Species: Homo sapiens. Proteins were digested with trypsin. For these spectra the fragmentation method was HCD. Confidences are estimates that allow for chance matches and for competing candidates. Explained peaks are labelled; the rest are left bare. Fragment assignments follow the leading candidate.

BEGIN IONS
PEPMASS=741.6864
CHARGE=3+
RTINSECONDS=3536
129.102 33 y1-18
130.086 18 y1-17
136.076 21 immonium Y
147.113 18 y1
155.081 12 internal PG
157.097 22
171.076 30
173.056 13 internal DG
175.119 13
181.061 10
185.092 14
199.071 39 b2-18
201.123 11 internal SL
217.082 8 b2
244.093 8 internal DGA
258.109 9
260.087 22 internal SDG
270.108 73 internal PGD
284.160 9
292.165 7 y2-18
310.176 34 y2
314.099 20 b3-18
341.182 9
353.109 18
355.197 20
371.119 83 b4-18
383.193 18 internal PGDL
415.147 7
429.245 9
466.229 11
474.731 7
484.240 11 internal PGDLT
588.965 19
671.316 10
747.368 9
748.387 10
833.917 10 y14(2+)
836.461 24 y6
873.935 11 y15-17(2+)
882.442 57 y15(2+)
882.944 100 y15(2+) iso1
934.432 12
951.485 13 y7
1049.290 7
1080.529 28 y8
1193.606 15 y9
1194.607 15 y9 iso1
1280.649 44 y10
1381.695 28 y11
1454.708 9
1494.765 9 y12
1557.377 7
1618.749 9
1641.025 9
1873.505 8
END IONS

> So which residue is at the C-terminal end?
Lysine (K)

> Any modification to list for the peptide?
Yes, record deamidation on N14.

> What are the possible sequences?
ESDGAPGDLTSLEN(+0.98)ERQIYK (fairly confident)

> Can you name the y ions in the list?
y1, y2, y6, y7, y8, y9, y10, y11, y12, y14 and y15.

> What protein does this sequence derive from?
Sorbin and SH3 domain-containing protein 1 (SORBS1, Q9BX66), residues 664 to 683.

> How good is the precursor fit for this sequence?
Theoretical m/z = 741.6852, thus error = +1.6 ppm.

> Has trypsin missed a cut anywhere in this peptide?
The peptide has 1, after R16.